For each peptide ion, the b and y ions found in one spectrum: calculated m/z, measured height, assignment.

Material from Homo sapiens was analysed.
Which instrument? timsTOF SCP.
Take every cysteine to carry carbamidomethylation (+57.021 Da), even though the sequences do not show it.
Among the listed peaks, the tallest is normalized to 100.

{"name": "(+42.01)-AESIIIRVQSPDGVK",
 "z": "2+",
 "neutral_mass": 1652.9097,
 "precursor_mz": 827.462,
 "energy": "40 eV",
 "msms": {"303.203": [96, "y3"],"443.214": [91, "b4"],"515.282": [79, "y5"],"556.298": [22, "b5"],"602.314": [9, "y6"],"730.373": [42, "y7"],"829.441": [100, "y8"],"985.543": [44, "y9"],"1052.610": [49, "b9"],"1139.642": [90, "b10"]}}

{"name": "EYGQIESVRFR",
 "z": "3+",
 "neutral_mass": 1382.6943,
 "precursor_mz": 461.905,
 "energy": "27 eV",
 "msms": {"332.698": [61, "y5++"],"397.219": [64, "y6++"],"453.761": [42, "y7++"],"478.288": [37, "y3"],"517.791": [100, "y8++"],"546.301": [60, "y9++"],"627.833": [51, "y10++"],"664.389": [49, "y5"],"793.432": [27, "y6"],"906.516": [4, "y7"]}}

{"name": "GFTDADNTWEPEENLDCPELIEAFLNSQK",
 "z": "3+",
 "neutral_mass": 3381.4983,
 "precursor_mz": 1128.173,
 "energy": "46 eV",
 "msms": {"476.246": [43, "y4"],"492.209": [23, "b5"],"589.330": [38, "y5"],"607.236": [74, "b6"],"694.875": [81, "y12++"],"721.279": [100, "b7"],"736.399": [51, "y6"],"807.436": [42, "y7"],"936.479": [38, "y8"],"945.967": [75, "y16++"],"1008.406": [28, "b9"],"1049.563": [49, "y9"],"1123.536": [55, "y19++"],"1137.448": [31, "b10"],"1188.057": [34, "y20++"]}}

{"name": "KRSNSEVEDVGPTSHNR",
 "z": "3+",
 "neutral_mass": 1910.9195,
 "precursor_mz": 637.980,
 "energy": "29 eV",
 "msms": {"356.180": [8, "y6++"],"384.691": [88, "y7++"],"434.225": [7, "y8++"],"486.278": [72, "b4"],"523.249": [100, "b9++"],"572.783": [71, "b10++"],"614.300": [58, "y5"],"702.353": [53, "b6"],"711.353": [57, "y6"],"768.375": [45, "y7"],"867.443": [20, "y8"],"1045.491": [7, "b9"],"1111.513": [40, "y10"]}}

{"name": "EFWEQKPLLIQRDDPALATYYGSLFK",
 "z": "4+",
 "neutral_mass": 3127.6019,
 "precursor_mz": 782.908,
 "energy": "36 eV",
 "msms": {"277.118": [100, "b2"],"407.265": [50, "y3"],"463.198": [83, "b3"],"551.319": [50, "y5"],"592.240": [46, "b4"],"714.382": [39, "y6"],"858.933": [7, "y15++"],"877.445": [7, "y7"],"899.960": [46, "b14++"],"978.493": [54, "y8"],"979.505": [35, "y17++"],"984.005": [83, "b16++"],"1141.115": [74, "y20++"]}}

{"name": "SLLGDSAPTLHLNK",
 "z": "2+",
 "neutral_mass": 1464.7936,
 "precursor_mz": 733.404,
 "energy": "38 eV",
 "msms": {"201.123": [29, "b2"],"261.156": [27, "y2"],"314.207": [66, "b3"],"371.229": [34, "b4"],"374.240": [27, "y3"],"486.256": [34, "b5"],"511.299": [61, "y4"],"573.288": [26, "b6"],"624.383": [28, "y5"],"644.325": [35, "b7"],"822.483": [100, "y7"],"842.425": [16, "b9"],"893.520": [39, "y8"],"955.509": [28, "b10"],"980.552": [46, "y9"],"1095.579": [39, "y10"],"1152.601": [52, "y11"],"1205.652": [22, "b12"],"1265.685": [61, "y12"]}}

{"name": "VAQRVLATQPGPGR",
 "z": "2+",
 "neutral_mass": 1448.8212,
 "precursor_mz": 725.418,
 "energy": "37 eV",
 "msms": {"386.215": [42, "y4"],"455.272": [47, "b4"],"483.267": [100, "y5"],"554.341": [82, "b5"],"712.374": [80, "y7"],"783.411": [73, "y8"],"896.495": [38, "y9"]}}

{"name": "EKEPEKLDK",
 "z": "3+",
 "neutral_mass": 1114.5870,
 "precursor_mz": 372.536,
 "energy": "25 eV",
 "msms": {"262.140": [86, "y2"],"365.211": [66, "y6++"],"375.224": [72, "y3"],"387.187": [81, "b3"],"429.732": [82, "y7++"],"484.240": [47, "b4"],"493.779": [57, "y8++"],"503.319": [100, "y4"],"632.361": [75, "y5"],"729.414": [43, "y6"],"741.378": [32, "b6"]}}